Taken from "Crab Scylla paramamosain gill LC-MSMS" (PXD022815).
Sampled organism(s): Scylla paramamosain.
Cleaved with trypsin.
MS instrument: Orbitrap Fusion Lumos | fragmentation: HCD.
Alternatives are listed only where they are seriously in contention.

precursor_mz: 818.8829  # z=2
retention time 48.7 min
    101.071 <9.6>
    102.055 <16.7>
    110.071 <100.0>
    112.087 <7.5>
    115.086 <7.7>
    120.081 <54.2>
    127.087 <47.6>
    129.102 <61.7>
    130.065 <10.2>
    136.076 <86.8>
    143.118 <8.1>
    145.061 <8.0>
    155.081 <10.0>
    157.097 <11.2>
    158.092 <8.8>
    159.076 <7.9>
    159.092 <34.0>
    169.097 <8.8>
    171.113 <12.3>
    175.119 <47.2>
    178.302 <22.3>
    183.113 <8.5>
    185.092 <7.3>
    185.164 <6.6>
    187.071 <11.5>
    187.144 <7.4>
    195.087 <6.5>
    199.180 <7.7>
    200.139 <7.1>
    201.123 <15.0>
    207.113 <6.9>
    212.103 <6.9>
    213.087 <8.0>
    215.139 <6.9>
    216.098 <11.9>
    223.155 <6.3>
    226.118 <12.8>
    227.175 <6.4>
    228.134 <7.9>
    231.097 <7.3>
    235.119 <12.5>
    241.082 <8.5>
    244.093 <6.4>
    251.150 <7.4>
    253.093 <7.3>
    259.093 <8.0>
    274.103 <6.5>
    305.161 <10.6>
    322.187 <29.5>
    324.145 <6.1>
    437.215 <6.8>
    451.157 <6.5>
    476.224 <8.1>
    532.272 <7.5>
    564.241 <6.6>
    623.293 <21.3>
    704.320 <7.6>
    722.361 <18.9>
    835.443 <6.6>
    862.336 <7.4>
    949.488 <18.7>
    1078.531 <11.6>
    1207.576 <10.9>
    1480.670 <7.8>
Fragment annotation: 102.06 immonium E, 112.09 immonium R-NH3, 120.08 immonium F, 129.10 a2, 157.10 b2, 159.09 immonium W, 226.12 b3-H2O, 274.10 int SGE, 305.16 y2-NH3, 322.19 y2, 437.22 y3, 623.29 y4, 722.36 y5, 835.44 y6, 949.49 y7, 1078.53 y8, 1207.58 y9, 1480.67 y12
Proposed peptide: GVSGEEENLVWDRF
Match probability: 99%
Alternative assignments: none close
PTMs: none
Calculated monoisotopic mass: 1635.7529 Da
Error: -1.0 ppm
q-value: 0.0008
From protein: Alkaline phosphatase (O3P69_009285, A0AAW0TCH3)
Protein positions: 85-98
Organism: Scylla paramamosain
Order taken from the database: G1-V2, S3-E5, R13-F14